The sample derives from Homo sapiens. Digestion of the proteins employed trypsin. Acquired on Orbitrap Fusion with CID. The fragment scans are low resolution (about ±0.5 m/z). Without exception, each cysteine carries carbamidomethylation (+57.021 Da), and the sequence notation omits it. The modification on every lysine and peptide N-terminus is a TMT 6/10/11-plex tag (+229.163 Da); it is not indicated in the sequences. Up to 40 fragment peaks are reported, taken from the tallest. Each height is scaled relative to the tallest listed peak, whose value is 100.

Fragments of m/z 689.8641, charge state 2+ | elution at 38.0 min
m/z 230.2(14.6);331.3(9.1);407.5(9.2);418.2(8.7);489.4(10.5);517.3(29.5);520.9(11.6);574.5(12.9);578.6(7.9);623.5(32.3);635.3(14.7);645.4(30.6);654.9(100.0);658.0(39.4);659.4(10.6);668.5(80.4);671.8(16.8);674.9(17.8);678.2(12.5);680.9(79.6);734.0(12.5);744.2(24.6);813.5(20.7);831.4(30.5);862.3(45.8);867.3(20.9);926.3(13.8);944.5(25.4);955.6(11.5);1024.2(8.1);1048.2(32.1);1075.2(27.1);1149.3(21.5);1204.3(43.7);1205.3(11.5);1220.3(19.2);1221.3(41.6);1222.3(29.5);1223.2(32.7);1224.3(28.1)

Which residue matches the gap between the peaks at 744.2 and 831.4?
The gap comes to 87.2. The residue that fits is serine (S), residue mass 87.0.

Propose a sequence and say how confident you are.
TGEGAVSLMER
Posterior probability: 0.99

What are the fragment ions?
680.9: precursor-H2O++
862.3: y8
1204.3: b10
1048.2: y10
645.4: b5
831.4: b7
517.3: b3
944.5: b8
744.2: b6
813.5: b7-H2O
635.3: y5
926.3: b8-H2O
1205.3: b10 13C
331.3: b1
418.2: y3-NH3

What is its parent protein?
Anaphase-promoting complex subunit 5 (ANAPC5, Q9UJX4), residues 47 to 57.

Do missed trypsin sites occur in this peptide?
No missed sites.

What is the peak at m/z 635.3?
m/z 635.3 = y5; the last 5 residues (SLMER), charge 1+.